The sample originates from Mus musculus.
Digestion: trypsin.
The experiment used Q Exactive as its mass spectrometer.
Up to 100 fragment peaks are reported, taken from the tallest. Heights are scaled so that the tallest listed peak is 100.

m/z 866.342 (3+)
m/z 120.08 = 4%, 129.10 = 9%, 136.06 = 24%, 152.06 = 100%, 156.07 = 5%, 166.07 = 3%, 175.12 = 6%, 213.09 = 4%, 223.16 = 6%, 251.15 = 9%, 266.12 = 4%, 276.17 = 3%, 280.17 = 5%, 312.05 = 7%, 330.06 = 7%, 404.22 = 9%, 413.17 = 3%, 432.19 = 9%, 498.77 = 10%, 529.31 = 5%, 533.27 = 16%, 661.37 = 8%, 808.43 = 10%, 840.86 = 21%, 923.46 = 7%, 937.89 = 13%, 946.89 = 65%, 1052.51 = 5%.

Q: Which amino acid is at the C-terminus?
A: Arginine (R)

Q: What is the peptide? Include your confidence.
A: IY[Phospho]HLPDAES[Phospho]DEDEDFKEQTR - high, 99%

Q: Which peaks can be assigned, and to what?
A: F immonium 120.08, y1 175.12, internal PD 213.09, internal HL-CO 223.16, internal HL 251.15, y2 276.17, y3 404.22, internal PDAE 413.17, y4 533.27, y5 661.37, y6 808.43, y14-H3PO4 2+ 840.86, y7 923.46, y16-H3PO4 2+ 946.89, y8 1052.51

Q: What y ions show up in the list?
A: y1, y2, y3, y4, y5, y6, y7 and y8.

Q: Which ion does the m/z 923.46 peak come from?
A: m/z 923.46: y7, the last 7 residues (DFKEQTR), charge 1+.

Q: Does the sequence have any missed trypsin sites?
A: 1 missed: after K16.